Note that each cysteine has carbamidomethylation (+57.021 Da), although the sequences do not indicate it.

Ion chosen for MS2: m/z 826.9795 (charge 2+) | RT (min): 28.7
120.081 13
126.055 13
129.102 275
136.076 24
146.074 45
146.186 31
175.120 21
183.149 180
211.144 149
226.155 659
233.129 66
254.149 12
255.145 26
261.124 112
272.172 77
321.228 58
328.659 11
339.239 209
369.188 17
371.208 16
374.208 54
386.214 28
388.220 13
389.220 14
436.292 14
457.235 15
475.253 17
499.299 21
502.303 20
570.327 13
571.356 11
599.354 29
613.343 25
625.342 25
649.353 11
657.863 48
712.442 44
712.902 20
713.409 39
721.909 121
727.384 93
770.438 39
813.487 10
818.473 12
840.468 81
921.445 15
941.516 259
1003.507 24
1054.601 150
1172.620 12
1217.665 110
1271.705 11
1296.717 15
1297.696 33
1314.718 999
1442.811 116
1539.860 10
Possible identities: {"LPKPYITINNLNPR": "confident, 99%"}
Elemental formula: C76H125N21O20; Precursor mass error: +2.1 ppm; Share of listed intensity explained: 87%; Backbone bonds with an ion: 13 of 13; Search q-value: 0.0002
Explained peaks:
m/z 136.076: Imm-Y
m/z 175.120: y1
m/z 183.149: a2
m/z 211.144: b2
m/z 226.155: int PK
m/z 233.129: int PY-CO
m/z 255.145: y2-NH3
m/z 261.124: int PY
m/z 272.172: y2
m/z 321.228: b3-H2O
m/z 339.239: b3
m/z 369.188: y3-NH3
m/z 374.208: int PYI
m/z 386.214: y3
m/z 389.220: int KPY
m/z 436.292: b4
m/z 475.253: int PYIT
m/z 499.299: y4
m/z 502.303: int KPYI
m/z 571.356: a5
m/z 599.354: b5
m/z 613.343: y5
m/z 649.353: y11-NH3++
m/z 657.863: y11++
m/z 712.442: b6
m/z 712.902: y12-H2O++
m/z 721.909: y12++
m/z 727.384: y6
m/z 770.438: y13++
m/z 813.487: b7
m/z 840.468: y7
m/z 941.516: y8
m/z 1054.601: y9
m/z 1217.665: y10
m/z 1296.717: y11-H2O
m/z 1297.696: y11-NH3
m/z 1314.718: y11
m/z 1442.811: y12
m/z 1539.860: y13

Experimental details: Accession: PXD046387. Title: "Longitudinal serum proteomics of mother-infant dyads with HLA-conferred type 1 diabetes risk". In terms of species, the sample is from Homo sapiens. Serum diluted in 8 M urea, reduced (DTT), alkylated (IAA), trypsin digested, SepPak desalted; 500 ng on EASY-nLC 1200 with 40 cm C18 column, Q Exactive HF, data-dependent top-15 HCD. Conditions of this sample: material: serum; clinical group: HLA-conferred type 1 diabetes risk; time: time of delivery. The protease used was trypsin. Which instrument and fragmentation? Q Exactive HF and HCD.